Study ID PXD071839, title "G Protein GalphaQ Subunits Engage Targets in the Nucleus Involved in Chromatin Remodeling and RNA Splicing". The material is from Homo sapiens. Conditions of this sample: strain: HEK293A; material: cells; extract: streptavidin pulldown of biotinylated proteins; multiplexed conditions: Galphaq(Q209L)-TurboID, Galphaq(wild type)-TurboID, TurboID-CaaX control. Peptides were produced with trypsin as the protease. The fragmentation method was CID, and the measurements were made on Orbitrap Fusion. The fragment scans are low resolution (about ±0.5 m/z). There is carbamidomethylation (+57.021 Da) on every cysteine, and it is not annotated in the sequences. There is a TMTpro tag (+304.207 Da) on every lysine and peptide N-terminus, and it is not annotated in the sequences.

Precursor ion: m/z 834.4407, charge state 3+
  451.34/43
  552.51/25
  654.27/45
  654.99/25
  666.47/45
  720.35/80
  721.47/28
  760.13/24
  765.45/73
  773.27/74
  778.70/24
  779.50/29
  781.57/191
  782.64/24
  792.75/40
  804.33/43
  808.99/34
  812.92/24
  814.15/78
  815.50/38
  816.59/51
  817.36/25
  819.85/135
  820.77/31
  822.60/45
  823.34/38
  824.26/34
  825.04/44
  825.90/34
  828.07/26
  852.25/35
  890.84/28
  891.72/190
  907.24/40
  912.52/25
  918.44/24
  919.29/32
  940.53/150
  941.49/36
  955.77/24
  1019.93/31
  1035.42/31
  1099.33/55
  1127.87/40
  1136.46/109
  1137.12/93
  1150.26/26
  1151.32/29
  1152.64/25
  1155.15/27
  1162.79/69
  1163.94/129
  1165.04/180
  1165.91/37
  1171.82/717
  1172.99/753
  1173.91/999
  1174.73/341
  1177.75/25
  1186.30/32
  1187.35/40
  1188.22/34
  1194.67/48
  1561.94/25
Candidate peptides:
1. GTQEGYPGGRPTCAVNTK (near certain)
PTMs: only the fixed ones
Chemical formula: C94[13C]14H175N27[15N]4O34S
Monoisotopic mass: 2500.2990 Da
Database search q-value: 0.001
From protein: Protein Shroom3 (SHROOM3, Q8TF72)
Organism: Homo sapiens
Observed mass: 2500.300 Da
Order not shown by the fragments: G1-E4, G5-Y6, P7-R10, P11-A14
Peak assignments: y1 = 451.34; y2 = 552.51; y3 = 666.47; y4 = 765.45; y8 = 1194.67; y12 = 1561.94; y12^2 = 781.57; y14^2 = 891.72; b4 = 720.35; b6 = 940.53; b10^2 = 654.27; b15^2 = 918.44; a6 = 912.52; b4 iso1 = 721.47; b6 iso1 = 941.49